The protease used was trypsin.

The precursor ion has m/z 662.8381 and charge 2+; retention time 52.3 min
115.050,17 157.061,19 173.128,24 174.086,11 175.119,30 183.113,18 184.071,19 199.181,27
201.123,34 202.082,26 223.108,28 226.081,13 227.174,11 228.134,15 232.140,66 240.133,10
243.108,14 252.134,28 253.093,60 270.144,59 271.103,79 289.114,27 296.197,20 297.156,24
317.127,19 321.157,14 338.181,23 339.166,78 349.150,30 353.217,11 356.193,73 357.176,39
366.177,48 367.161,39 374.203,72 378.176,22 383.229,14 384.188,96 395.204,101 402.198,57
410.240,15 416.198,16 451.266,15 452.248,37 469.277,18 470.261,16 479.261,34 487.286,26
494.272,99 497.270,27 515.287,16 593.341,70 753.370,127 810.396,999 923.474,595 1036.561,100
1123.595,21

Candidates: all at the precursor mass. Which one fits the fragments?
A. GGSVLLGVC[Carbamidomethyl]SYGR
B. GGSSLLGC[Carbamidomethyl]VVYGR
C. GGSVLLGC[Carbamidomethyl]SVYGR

It is B, GGSSLLGC[Carbamidomethyl]VVYGR.

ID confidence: firm
Identified fragments: y1 175.119; y2 232.140; y3 395.204; y4 494.272; y5 593.341; y6 753.370; y7 810.396; y8 923.474; y9 1036.561; y10 1123.595; b2 115.050; b3 202.082; b4 289.114; b5 402.198; b6 515.287; y3-NH3 378.176; b3-H2O 184.071; b4-H2O 271.103; b5-H2O 384.188; b6-H2O 497.270; a3 174.086; a5 374.203; a6 487.286; int(SL-CO) 173.128; int(SL-H2O) 183.113; int(LL-CO) 199.181; int(SL) 201.123; int(LL) 227.174; int(GC[Carbamidomethyl]V) 317.127; int(GC[Carbamidomethyl]VV) 416.198